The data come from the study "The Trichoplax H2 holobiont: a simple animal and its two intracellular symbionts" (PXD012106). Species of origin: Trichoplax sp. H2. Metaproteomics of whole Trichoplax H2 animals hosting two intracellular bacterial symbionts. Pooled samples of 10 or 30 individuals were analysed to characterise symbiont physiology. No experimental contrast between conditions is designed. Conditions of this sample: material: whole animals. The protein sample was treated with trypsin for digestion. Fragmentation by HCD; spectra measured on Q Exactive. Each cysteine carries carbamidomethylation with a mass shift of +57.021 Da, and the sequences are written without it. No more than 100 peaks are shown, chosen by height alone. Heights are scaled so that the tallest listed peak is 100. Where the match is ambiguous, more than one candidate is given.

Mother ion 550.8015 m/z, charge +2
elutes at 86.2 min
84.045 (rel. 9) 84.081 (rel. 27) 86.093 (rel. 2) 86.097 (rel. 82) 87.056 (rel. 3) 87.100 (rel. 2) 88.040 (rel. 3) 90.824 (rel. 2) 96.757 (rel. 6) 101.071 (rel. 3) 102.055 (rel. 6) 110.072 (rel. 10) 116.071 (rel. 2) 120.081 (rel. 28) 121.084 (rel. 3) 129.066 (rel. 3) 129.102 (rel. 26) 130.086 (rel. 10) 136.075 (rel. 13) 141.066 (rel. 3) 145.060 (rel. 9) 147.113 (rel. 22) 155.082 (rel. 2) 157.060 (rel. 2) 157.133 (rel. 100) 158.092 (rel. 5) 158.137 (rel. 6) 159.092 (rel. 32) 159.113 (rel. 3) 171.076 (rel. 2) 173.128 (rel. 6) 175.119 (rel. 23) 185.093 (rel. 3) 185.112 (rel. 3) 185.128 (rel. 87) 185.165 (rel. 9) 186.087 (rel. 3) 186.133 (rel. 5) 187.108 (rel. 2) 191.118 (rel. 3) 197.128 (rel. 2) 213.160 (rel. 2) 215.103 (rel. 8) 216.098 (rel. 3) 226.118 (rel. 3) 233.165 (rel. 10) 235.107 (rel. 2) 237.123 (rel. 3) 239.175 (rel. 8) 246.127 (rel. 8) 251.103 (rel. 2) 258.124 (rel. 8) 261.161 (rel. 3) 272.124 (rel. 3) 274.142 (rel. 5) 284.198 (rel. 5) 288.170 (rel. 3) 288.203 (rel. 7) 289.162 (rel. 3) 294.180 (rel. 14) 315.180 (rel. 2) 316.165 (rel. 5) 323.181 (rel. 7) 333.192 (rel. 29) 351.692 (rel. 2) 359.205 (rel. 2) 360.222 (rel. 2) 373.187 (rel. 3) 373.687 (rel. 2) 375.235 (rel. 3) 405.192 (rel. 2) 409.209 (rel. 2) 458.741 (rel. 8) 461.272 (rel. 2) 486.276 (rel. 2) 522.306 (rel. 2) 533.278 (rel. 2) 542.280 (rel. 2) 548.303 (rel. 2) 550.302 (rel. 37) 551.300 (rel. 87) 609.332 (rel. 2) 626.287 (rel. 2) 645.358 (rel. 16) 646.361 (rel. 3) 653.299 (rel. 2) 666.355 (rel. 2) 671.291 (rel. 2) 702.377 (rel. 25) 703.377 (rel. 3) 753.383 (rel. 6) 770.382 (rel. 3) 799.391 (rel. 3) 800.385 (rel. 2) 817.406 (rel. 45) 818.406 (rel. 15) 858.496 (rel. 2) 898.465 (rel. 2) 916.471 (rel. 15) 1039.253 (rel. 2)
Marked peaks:
147.113,y1 +K
360.222,y3 +NV
461.272,y4 +T
548.303,y5 +S
645.358,y6 +P
323.181,y6++
702.377,y7 +G
351.692,y7++
817.406,y8 +D
409.209,y8++
916.471,y9 +V
458.741,y9++
185.128,b2 +AL
284.198,b3 +V
129.102,y1-H2O
130.086,y1-NH3
799.391,y8-H2O
898.465,y9-H2O
157.133,a2
155.082,int. GP
185.093,int. PS
185.165,int. LV-CO
187.108,int. VD-CO
213.160,int. LV
215.103,int. VD
216.098,int. TN
272.124,int. VDG
84.081,immonium K-NH3
86.097,immonium L/I
87.056,immonium N
88.040,immonium D
87.100,immonium L/I 13C
158.137,a2 13C
186.133,b2 13C
646.361,y6 13C
703.377,y7 13C
818.406,y8 13C
Best candidate: ALVDGPSTNVK
Match confidence: firm
Theoretical neutral mass: 1099.5873 Da
Mass error: +1.0 ppm
Explained intensity: 55%
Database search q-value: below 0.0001
Residues the ladder does not order: A1-L2, N9-V10